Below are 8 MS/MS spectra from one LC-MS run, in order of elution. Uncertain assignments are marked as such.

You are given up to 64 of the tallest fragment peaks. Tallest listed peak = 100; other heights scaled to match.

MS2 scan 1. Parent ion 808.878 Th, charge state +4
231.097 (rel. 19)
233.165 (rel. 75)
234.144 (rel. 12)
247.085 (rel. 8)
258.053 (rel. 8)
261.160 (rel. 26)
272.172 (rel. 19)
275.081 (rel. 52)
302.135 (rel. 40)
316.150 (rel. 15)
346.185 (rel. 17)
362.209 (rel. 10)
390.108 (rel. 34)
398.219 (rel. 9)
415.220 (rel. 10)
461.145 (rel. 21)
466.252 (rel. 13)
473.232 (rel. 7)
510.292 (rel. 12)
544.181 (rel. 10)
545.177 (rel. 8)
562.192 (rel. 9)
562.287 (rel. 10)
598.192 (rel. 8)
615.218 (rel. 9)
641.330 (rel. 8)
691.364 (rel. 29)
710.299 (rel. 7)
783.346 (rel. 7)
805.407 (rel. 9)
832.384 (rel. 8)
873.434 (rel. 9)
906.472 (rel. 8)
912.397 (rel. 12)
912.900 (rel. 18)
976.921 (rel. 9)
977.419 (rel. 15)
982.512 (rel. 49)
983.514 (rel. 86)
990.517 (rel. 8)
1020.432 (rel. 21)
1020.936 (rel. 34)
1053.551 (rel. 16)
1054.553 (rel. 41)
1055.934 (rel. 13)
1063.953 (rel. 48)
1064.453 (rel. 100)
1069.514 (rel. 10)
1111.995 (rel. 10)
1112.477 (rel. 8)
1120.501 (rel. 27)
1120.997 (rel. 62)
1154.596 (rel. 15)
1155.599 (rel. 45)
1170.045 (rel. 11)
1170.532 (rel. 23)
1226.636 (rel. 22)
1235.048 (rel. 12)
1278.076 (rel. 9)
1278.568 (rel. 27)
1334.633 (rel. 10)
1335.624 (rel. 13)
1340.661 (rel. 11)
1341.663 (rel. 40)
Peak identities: y2 +PR 272.172 | y4 +GH 466.252 | y6 +PQ 691.364 | y6(2+) 346.185 | y7 +N 805.407 | y9 +YT 1069.514 | y11 +HQ 1334.633 | y14(2+) +VDD 832.384 | y15(2+) +C(+57.02) 912.397 | y16(2+) +E 976.921 | y17(2+) +S 1020.432 | y18(2+) +S 1063.953 | y19(2+) +L 1120.501 | y22(2+) +SEV 1278.076 | b2 +FI 261.160 | b3 +T 362.209 | b5 +EA 562.287 | b9 990.517 | b8-18 873.434 | a2 233.165 | int(TEA) 302.135 | int(SEV) 316.150 | int(ITEA) 415.220 | y15(2+) M+1 912.900 | y16(2+) M+1 977.419 | y17(2+) M+1 1020.936 | y18(2+) M+1 1064.453 | y19(2+) M+1 1120.997 | y22(2+) M+1 1278.568 | y11 M+1 1335.624
Proposed peptide: FITEALSEVLSSEC(+57.02)VDDHQYTNPQGHPR isolated at M+3 (confident)
Backbone bonds with an ion: 16 of 27; Taxon: Psylliodes chrysocephalus; Order taken from the database: F1-I2, E4-A5, S7-V9, V15-D17, H18-Q19, Y20-T21, P23-Q24, G25-H26, P27-R28

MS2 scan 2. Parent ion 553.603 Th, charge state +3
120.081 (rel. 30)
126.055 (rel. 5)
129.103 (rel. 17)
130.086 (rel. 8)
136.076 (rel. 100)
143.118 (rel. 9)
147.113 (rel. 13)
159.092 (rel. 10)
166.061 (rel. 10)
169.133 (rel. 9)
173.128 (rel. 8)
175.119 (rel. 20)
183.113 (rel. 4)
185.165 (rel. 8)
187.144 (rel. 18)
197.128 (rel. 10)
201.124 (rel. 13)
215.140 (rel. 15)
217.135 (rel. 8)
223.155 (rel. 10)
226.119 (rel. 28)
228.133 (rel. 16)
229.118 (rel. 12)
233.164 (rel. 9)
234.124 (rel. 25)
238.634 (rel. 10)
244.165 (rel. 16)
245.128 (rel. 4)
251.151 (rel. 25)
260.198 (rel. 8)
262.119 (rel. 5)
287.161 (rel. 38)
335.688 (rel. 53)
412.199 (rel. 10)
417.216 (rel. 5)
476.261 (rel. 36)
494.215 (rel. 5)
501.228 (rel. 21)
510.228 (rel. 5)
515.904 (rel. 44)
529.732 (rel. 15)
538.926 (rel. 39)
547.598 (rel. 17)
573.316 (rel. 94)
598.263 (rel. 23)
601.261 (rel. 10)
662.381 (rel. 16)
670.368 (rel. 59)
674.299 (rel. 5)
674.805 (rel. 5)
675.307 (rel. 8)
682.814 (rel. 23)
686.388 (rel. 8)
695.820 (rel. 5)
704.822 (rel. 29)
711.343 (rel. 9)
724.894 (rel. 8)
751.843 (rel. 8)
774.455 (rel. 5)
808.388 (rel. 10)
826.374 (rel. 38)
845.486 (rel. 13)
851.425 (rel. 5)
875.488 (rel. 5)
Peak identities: y1 +R 175.119 | y4 +PFG 476.261 | y4(2+) 238.634 | y5 +P 573.316 | y5(2+) 287.161 | y6 +P 670.368 | y6(2+) 335.688 | y7(2+) +Y 417.216 | b2 +PQ 226.119 | b3 +W 412.199 | b5 +GE 598.263 | b6 +I 711.343 | b7 +D 826.374 | p-18(3+) 547.598 | int(ID-28) 201.124 | int(PF-28) 217.135 | int(ID) 229.118 | int(PF) 245.128 | F immonium 120.081 | Y immonium 136.076 | W immonium 159.092
Proposed peptide: PQWGEIDYPPPFGR (confident)
Backbone bonds with an ion: 9 of 13; Taxon: Psylliodes chrysocephalus; Order taken from the database: P1-Q2, G4-E5, P11-G13

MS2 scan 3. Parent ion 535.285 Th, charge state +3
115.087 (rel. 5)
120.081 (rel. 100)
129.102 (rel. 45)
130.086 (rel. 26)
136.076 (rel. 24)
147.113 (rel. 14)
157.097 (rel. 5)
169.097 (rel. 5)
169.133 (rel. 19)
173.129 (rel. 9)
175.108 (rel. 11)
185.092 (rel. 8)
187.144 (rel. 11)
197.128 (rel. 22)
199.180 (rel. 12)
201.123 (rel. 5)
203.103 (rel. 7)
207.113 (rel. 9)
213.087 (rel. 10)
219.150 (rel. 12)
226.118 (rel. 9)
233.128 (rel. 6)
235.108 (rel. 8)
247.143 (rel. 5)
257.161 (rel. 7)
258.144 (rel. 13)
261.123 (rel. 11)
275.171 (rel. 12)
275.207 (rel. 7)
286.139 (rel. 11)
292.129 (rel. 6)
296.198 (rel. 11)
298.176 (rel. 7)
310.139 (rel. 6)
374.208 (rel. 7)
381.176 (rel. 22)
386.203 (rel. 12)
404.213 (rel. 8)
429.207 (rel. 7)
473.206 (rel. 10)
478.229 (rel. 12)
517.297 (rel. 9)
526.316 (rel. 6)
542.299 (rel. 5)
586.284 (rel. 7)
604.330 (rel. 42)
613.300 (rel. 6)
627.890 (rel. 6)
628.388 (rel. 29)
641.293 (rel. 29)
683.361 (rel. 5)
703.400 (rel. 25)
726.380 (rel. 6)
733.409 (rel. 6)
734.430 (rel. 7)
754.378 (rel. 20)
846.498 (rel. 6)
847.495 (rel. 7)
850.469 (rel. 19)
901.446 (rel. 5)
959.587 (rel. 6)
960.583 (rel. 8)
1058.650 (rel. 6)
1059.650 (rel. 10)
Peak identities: y1 +K 147.113 | y2 +Q 275.171 | y3 +E 404.213 | y4 +L 517.297 | y5 +S 604.330 | y6 +V 703.400 | y7 +F 850.469 | b2 +PD 213.087 | b3 +P 310.139 | b4 +A 381.176 | b5 +P 478.229 | b6 +Y 641.293 | b7 +L 754.378 | b8 +F 901.446 | y1-18 129.102 | y1-17 130.086 | y2-18 257.161 | y2-17 258.144 | y3-18 386.203 | b3-18 292.129 | a2 185.092 | a6 613.300 | a7 726.380 | int(PA) 169.097 | int(SL-28) 173.129 | int(SL) 201.123 | int(FV-28) 219.150 | int(PY-28) 233.128 | int(FV) 247.143 | int(PY) 261.123 | int(PYL) 374.208 | int(PAPYL) 542.299 | F immonium 120.081 | Y immonium 136.076
Proposed peptide: PDPAPYLFVSLEQK (confident)
Backbone bonds with an ion: 12 of 13; Taxon: Psylliodes chrysocephalus; Order taken from the database: P1-D2

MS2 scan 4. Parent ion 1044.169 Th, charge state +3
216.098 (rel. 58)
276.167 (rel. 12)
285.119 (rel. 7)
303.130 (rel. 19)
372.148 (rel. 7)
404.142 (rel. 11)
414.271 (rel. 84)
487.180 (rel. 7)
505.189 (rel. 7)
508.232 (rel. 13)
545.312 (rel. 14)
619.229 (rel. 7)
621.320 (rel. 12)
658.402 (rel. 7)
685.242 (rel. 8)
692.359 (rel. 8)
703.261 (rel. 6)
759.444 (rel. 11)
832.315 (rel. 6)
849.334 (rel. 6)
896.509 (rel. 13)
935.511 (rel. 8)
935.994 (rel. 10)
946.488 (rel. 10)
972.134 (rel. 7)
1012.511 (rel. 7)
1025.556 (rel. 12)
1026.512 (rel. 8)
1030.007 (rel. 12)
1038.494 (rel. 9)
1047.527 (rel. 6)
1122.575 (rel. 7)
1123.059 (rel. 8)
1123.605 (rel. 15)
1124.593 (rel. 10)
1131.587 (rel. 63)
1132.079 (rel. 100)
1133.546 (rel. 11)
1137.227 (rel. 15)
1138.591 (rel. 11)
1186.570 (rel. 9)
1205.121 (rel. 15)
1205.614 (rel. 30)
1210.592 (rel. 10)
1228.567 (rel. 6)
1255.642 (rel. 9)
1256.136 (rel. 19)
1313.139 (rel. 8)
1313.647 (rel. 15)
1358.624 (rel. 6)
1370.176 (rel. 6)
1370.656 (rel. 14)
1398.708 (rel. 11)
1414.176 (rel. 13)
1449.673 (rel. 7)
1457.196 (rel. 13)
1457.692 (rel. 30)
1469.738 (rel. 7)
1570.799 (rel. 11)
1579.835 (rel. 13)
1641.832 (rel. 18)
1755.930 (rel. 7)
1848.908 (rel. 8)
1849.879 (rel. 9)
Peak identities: y4 414.271 | y5 +M 545.312 | y6 +L 658.402 | y7 +T 759.444 | y8 +H 896.509 | y9 +E 1025.556 | y12 +MEI 1398.708 | y13 +A 1469.738 | y14 +T 1570.799 | y15 +A 1641.832 | y17(2+) +HI 946.488 | y19(2+) +AM 1047.527 | y21(2+) +PA 1131.587 | y22(2+) +F 1205.121 | y23(2+) +T 1255.642 | y24(2+) +D 1313.139 | y25(2+) +N 1370.176 | y27(2+) +SS 1457.196 | b2 +SQ 216.098 | b3 +S 303.130 | b6 +SND 619.229 | y21-18(2+) 1122.575 | y21-17(2+) 1123.059 | b3-18 285.119 | b4-18 372.148 | b5-17 487.180 | b7-17 703.261 | b8-18 849.334 | int(SSND) 404.142 | int(PAAMH) 508.232 | int(PAAMHI) 621.320 | y21(2+) M+1 1132.079 | y22(2+) M+1 1205.614 | y23(2+) M+1 1256.136 | y24(2+) M+1 1313.647 | y27(2+) M+1 1457.692
Proposed peptide: SQSSNDTFPAAMHIATAMEIEHTLMPGLK isolated at M+2 (fairly confident); SQSSN(+0.98)DTFPAAMHIATAMEIEHTLMPGLK isolated at M+1 (doubtful)
Deamidation and a 13C precursor both add about 1 Da.
Backbone bonds with an ion: 19 of 28; Taxon: Psylliodes chrysocephalus; Order taken from the database: S1-Q2, P9-A10, A11-M12, H13-I14, M18-I20, P26-K29

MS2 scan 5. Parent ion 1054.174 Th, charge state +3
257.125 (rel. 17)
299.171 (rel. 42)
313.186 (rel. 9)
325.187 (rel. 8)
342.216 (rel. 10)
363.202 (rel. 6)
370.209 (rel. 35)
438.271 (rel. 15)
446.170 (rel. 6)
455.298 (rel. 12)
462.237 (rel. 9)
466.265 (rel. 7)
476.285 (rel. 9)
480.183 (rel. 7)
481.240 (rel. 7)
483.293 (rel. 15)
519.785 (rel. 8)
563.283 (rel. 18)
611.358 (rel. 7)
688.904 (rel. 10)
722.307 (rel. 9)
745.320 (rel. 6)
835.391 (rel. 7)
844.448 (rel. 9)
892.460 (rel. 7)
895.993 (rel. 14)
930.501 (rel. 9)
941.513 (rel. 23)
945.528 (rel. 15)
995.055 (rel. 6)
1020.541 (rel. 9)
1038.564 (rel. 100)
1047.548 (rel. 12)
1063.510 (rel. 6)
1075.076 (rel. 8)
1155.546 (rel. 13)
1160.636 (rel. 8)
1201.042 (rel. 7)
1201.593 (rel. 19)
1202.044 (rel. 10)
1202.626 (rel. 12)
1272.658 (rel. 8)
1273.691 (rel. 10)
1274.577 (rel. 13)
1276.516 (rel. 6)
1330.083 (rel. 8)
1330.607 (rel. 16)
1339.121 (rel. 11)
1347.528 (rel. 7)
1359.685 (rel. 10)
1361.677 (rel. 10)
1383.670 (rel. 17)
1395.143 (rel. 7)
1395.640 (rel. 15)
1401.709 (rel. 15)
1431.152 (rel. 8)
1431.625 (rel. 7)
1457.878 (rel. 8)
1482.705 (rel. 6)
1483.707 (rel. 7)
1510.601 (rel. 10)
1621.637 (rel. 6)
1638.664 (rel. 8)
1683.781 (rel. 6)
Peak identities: y3 +WEK 462.237 | y4 +T 563.283 | y7 +PAI 844.448 | y8 +P 941.513 | y9 +P 1038.564 | y9(2+) 519.785 | y11 +AY 1272.658 | y12 +E 1401.709 | y20(2+) 1201.042 | y21(2+) +F 1274.577 | y23(2+) +LQ 1395.143 | b3 +LGQ 299.171 | b4 +A 370.209 | b5 +L 483.293 | b6 +Q 611.358 | y9-18 1020.541 | y22-17(2+) 1330.083 | b5-17 466.265 | a4 342.216 | a5 455.298 | int(GQA) 257.125 | int(QAL) 313.186 | int(PPPA) 363.202 | int(PPPAI) 476.285 | y23(2+) M+1 1395.640
Proposed peptide: LGQALQFDMDLEC(+57.02)HVEAYPPPAITWEK isolated at M+2 (fairly confident)
Backbone bonds with an ion: 12 of 26; Taxon: Psylliodes chrysocephalus; Order taken from the database: L1-Q3, D8-V15, A17-Y18, P21-I23, W25-K27

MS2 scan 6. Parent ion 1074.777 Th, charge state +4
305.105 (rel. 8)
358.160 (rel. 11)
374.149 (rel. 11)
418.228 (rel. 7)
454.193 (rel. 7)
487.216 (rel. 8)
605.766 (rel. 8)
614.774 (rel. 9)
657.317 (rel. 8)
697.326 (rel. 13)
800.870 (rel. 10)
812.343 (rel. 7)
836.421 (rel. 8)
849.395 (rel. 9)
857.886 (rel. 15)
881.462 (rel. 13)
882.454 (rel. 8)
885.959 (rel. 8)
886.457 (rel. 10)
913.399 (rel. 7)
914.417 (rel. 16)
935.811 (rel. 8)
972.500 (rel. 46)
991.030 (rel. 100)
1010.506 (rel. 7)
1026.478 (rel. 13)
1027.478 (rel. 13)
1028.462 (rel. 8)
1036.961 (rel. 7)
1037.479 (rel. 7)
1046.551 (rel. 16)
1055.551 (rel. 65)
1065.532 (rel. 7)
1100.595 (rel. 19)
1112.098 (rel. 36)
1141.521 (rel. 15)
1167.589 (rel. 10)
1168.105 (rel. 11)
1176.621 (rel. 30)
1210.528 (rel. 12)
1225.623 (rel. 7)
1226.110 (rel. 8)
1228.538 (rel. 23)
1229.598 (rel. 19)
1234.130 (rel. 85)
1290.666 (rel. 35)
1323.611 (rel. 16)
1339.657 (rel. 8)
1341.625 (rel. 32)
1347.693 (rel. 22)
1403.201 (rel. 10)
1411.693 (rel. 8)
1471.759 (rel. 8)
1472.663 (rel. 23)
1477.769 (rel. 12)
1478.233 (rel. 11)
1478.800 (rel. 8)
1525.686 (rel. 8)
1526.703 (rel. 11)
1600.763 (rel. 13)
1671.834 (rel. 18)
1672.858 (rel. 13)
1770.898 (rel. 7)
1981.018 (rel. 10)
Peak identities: y4 418.228 | y9 972.500 | y10 +K 1100.595 | y13 +EIE 1471.759 | y15 +AE 1671.834 | y15(2+) 836.421 | y16 +V 1770.898 | y16(2+) 885.959 | y18 +PI 1981.018 | y18(2+) 991.030 | y19(2+) +E 1055.551 | y20(2+) +I 1112.098 | y21(2+) +E 1176.621 | y22(2+) +D 1234.130 | y23(2+) +L 1290.666 | y24(2+) +N 1347.693 | y25(2+) +Q 1411.693 | b5 697.326 | b6 +D 812.343 | b7 +T 913.399 | b8 +L 1026.478 | b9 +D 1141.521 | b10 +S 1228.538 | b10(2+) 614.774 | b11 +I 1341.625 | b12 +M 1472.663 | b13(2+) +Q 800.870 | b14(2+) +N 857.886 | b15(2+) +L 914.417 | y19-18(2+) 1046.551 | y21-18(2+) 1167.589 | y21-17(2+) 1168.105 | y22-17(2+) 1225.623 | y25-17(2+) 1403.201 | b10-18 1210.528 | b10-18(2+) 605.766 | b11-18 1323.611 | int(LDE) 358.160 | int(MQN) 374.149 | y16(2+) M+1 886.457 | b8 M+1 1027.478
Proposed peptide: FKEYEDTLDSIMQNLDEIEPIVAEEIEKPTENLAEAK isolated at M+2 (confident)
Backbone bonds with an ion: 21 of 36; Taxon: Psylliodes chrysocephalus; Order taken from the database: F1-E5, P20-I21, A23-E24, E25-E27, P29-L33, A34-K37

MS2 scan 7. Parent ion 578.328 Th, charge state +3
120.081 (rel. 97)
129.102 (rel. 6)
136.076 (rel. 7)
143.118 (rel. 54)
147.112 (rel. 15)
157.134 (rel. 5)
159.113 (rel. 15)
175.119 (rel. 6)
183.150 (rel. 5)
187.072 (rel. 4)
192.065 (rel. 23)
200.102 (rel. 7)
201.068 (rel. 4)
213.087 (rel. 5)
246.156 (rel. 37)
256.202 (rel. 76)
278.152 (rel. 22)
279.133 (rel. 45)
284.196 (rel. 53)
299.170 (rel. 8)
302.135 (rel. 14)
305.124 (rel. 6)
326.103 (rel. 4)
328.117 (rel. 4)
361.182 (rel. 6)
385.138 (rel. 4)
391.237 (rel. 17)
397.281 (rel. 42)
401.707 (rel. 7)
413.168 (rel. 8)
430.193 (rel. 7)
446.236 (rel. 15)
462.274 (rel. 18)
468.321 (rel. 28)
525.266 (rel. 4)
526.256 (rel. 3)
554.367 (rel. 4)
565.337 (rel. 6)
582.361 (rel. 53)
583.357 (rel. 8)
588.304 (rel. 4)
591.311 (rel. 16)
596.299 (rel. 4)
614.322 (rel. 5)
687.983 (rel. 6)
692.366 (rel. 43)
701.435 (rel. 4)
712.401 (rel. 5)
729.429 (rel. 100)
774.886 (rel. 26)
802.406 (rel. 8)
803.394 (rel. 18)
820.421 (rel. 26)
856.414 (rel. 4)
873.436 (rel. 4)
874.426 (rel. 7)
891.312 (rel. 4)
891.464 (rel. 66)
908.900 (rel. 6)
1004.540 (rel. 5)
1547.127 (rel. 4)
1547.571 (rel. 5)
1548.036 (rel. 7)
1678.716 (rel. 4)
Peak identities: y1 +K 147.112 | y2 +M 278.152 | y3 +L 391.237 | y4 +A 462.274 | y5 +E 591.311 | y6 +T 692.366 | y7 +Q 820.421 | y8 +A 891.464 | y8(2+) 446.236 | y9 +L 1004.540 | b2 +(+57.02)-LL 284.196 | b3 +L 397.281 | b4 +A 468.321 | b5 +N 582.361 | b6 +F 729.429 | y1-18 129.102 | y7-18 802.406 | y7-17 803.394 | y7-18(2+) 401.707 | y8-18 873.436 | y8-17 874.426 | b5-17 565.337 | b6-17 712.401 | a1 143.118 | a2 256.202 | a5 554.367 | a6 701.435 | int(AQ) 200.102 | int(LAN) 299.170 | int(TEA) 302.135 | int(AQTE) 430.193 | F immonium 120.081
Proposed peptide: (+57.02)-LLLANFLAQTEALMK (leaning)

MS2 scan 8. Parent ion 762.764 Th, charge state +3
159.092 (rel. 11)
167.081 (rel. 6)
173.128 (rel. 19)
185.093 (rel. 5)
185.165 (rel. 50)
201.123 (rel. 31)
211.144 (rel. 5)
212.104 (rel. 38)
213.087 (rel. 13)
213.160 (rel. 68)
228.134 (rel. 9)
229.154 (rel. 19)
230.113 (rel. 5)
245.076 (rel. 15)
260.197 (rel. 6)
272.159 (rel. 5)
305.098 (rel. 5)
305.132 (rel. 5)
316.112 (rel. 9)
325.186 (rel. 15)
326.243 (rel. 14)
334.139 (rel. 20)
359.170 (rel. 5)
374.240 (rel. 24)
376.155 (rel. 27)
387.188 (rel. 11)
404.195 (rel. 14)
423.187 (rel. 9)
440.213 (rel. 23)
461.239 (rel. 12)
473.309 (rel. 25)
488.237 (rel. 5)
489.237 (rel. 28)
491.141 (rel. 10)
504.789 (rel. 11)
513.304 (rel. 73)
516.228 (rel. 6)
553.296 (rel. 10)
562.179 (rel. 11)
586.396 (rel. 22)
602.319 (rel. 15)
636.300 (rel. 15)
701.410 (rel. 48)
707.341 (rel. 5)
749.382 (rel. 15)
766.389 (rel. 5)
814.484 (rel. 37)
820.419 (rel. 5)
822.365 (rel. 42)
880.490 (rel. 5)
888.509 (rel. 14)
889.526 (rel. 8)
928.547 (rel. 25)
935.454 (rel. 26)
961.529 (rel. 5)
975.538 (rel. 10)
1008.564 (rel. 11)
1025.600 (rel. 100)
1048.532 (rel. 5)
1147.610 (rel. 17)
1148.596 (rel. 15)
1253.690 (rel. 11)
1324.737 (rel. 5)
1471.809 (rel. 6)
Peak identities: y2 +LK 260.197 | y3 +N 374.240 | y4 +V 473.309 | y5 +I 586.396 | y6 +D 701.410 | y8 +NL 928.547 | y9 +P 1025.600 | y9(2+) 513.304 | y11 +DL 1253.690 | y12 +A 1324.737 | b2 +LV 213.160 | b3 +L 326.243 | b7 814.484 | b8 +F 961.529 | b10 +AD 1147.610 | b13 +LPN 1471.809 | y9-17 1008.564 | y9-17(2+) 504.789 | a2 185.165 | int(PD-28) 185.093 | int(LP) 211.144 | int(PN) 212.104 | int(PD) 213.087 | int(NL) 228.134 | int(LPN) 325.186 | int(FAD) 334.139 | int(DLPN) 440.213 | int(LPDY) 489.237 | int(PNLDI) 553.296 | int(PDYLF) 636.300 | int(PDYLFA) 707.341
Proposed peptide: LVLPDYLFADLPNLDIVNLK isolated at M+1 (confident)
Backbone bonds with an ion: 14 of 19; Taxon: Psylliodes chrysocephalus; Order taken from the database: L1-V2, P4-L7, L19-K20

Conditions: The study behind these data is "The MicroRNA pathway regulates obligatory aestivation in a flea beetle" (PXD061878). Species of origin: Psylliodes chrysocephalus. Experimental condition: material: whole body, adult females (pool of 4). The protein sample was treated with trypsin for digestion. The instrument was Q Exactive, and the fragmentation method was HCD.